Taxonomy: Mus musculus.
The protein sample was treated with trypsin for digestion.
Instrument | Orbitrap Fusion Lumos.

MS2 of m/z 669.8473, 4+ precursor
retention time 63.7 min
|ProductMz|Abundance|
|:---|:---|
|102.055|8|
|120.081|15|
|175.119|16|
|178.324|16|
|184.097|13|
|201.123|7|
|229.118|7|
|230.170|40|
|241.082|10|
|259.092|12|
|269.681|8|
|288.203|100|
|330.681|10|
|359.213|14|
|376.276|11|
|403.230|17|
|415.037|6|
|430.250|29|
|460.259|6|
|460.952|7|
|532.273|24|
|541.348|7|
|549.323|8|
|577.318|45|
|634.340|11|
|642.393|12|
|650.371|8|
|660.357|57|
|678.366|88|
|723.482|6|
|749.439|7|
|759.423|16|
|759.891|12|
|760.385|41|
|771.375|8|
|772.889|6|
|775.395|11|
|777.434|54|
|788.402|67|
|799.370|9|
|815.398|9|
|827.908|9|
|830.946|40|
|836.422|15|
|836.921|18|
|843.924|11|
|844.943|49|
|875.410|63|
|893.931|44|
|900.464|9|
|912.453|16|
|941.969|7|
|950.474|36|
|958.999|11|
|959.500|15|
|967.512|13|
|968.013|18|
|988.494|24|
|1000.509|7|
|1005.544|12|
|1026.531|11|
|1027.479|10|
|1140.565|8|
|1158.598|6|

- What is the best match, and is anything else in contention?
  (tmt)-EAFTVIDQNRDGIIDK(succ)EDLR (confidence 90%)

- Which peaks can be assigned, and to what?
  y2 288.203
b4 678.366
b12++ 788.402
y6 875.410
b4-H2O 660.357
b5 777.434
b13++ 844.943
b3 577.318
y14++ 893.931
y5 760.385
whole tag 230.170
y15++ 950.474
b2 430.250
y4 532.273
y7 988.494
y13++ iso1 836.921
y3 403.230
b5-H2O 759.423
y1 175.119
y13++ 836.422
b15++ iso1 959.500
F immonium 120.081
b1 359.213
b11++ 759.891
b7 1005.544
b15++ 958.999
y13-NH3++ 827.908
a4 650.371
a3 549.323
E immonium 102.055
int. ID 229.118
a5 749.439
int. TV 201.123
y15-NH3++ 941.969
y9 1158.598

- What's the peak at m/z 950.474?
  For m/z 950.474, the assignment is y15++: the last 15 residues (IDQNRDGIIDKEDLR), charge 2+.

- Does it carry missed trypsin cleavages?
  The enzyme failed to cut after R10, giving a count of 1.

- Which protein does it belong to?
  Myosin regulatory light chain 11 (Myl11, P97457), residues 32 to 51 (other genes whose proteins hold it: 1).

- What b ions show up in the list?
  b1, b2, b3, b4, b5, b7, b11, b12, b13 and b15.